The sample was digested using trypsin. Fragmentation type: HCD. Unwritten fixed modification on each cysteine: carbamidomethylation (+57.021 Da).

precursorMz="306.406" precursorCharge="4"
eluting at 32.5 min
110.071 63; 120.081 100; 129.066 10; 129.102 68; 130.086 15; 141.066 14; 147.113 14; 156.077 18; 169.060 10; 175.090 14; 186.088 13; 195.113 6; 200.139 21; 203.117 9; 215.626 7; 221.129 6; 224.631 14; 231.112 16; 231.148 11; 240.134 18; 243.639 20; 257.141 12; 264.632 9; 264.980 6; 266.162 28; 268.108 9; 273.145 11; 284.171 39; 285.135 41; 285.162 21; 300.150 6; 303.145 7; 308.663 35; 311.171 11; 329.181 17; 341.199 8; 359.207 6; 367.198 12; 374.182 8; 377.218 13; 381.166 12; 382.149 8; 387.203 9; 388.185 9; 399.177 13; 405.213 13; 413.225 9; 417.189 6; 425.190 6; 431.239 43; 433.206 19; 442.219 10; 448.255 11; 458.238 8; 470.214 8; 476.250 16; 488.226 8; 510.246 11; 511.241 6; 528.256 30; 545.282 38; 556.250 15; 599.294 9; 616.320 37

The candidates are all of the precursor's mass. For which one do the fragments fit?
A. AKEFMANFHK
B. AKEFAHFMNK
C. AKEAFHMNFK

A, sequence AKEFMANFHK. Series b and y, matched ions: 11 for A, 5 for B and 3 for C.

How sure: almost certain, 99%
Assigned peaks: 110.071 [imm(H)], 120.081 [imm(F)], 129.102 [y1-H2O], 130.086 [y1-NH3], 147.113 [y1], 186.088 [internal AN], 200.139 [b2], 257.141 [internal FH-CO], 264.632 [y4-NH3²⁺], 266.162 [y2-H2O], 273.145 [y4²⁺], 284.171 [y2], 285.135 [internal FH], 300.150 [y5-NH3²⁺], 308.663 [y5²⁺], 311.171 [b3-H2O], 329.181 [b3], 374.182 [y6²⁺], 387.203 [internal KEF-H2O], 399.177 [internal NFH], 405.213 [internal KEF], 431.239 [y3], 448.255 [a4], 458.238 [b4-H2O], 470.214 [internal ANFH], 476.250 [b4], 528.256 [y4-NH3], 545.282 [y4], 599.294 [y5-NH3], 616.320 [y5]